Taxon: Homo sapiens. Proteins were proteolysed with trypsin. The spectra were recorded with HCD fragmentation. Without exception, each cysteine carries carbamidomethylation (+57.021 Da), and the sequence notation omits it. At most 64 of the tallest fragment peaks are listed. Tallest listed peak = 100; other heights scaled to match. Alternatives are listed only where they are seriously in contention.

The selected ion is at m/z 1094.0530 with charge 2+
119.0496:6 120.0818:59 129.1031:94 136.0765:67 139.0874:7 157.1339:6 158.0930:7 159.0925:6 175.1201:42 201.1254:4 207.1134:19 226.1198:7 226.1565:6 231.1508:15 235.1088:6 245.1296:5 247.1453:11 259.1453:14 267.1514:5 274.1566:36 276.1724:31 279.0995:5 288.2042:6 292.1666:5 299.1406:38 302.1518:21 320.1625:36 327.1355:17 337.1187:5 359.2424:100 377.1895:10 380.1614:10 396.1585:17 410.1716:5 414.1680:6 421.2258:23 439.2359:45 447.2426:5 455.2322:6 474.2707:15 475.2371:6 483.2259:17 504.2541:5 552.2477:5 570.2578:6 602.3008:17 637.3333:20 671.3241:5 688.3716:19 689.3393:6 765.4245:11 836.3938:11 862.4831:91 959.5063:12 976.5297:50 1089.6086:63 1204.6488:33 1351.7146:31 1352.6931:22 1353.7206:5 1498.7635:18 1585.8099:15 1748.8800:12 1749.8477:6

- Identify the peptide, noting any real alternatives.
  FKYYSFFDLNPKYDAIR (prob. 0.99)

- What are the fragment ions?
  175.12 is y1 | 288.20 is y2 | 359.24 is y3 | 474.27 is y4 | 637.33 is y5 | 765.42 is y6 | 862.48 is y7 | 976.53 is y8 | 1089.61 is y9 | 1204.65 is y10 | 1351.71 is y11 | 1498.76 is y12 | 1585.81 is y13 | 1748.88 is y14 | 276.17 is b2 | 439.24 is b3 | 602.30 is b4 | 689.34 is b5 | 836.39 is b6 | 158.09 is y1-NH3 | 959.51 is y8-NH3 | 259.15 is b2-NH3 | 421.23 is b3-H2O | 671.32 is b5-H2O | 207.11 is internal SF-CO | 226.16 is internal PK | 235.11 is internal SF | 279.10 is internal YD | 292.17 is internal KY | 299.14 is internal YY-CO | 327.14 is internal YY | 396.16 is internal YYS-H2O | 410.17 is internal FFD | 414.17 is internal YYS | 455.23 is internal KYY | 688.37 is internal PKYDAI | 120.08 is F immonium | 136.08 is Y immonium

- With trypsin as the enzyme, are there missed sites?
  2; cleavage was missed after K2 and K12.

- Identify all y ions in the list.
  y1, y2, y3, y4, y5, y6, y7, y8, y9, y10, y11, y12, y13 and y14.